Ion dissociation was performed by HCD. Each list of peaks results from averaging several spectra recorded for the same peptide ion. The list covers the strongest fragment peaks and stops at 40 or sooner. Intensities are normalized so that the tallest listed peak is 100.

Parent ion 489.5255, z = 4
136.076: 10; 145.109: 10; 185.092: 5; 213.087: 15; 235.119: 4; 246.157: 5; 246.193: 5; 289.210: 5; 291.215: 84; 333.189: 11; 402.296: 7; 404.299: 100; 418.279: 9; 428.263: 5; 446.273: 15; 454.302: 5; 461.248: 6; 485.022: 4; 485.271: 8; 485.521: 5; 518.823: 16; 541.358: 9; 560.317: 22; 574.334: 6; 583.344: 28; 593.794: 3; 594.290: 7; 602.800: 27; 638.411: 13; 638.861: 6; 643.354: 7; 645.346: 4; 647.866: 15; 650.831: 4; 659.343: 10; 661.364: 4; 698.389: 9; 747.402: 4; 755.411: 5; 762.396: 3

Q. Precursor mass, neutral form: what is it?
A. It comes to 1954.073 Da, via (m/z − 1.00728) × 4.

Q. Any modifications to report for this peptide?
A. Yes. Modification entry: an iTRAQ 4-plex tag on the N-terminus and an iTRAQ 4-plex tag on K14.

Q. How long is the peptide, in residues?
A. Length: 14 residues.

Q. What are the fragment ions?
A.
291.215: y1
404.299: y2
541.358: y3
638.411: y4
454.302: y6^2
518.823: y7^2
583.344: y8^2
647.866: y9^2
698.389: y10^2
755.411: y11^2
246.157: b1
333.189: b2
446.273: b3
560.317: b4
661.364: b5
602.800: b9^2
659.343: b10^2
574.334: y8-H2O^2
638.861: y9-H2O^2
428.263: b3-H2O
643.354: b5-H2O
593.794: b9-H2O^2
594.290: b9-NH3^2
650.831: b10-NH3^2
418.279: a3
485.022: precursor-H2O^4
485.271: precursor-NH3^4
235.119: int(PH)
145.109: whole tag
485.521: precursor-NH3^4 isotope

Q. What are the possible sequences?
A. (itraq4)-TSINTEEERIPHIK(itraq4) 0.99

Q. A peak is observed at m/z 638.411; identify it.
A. At m/z 638.411: y4, corresponding to the last 4 residues (PHIK), charge 1+.

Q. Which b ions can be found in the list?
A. b1, b2, b3, b4, b5, b9 and b10.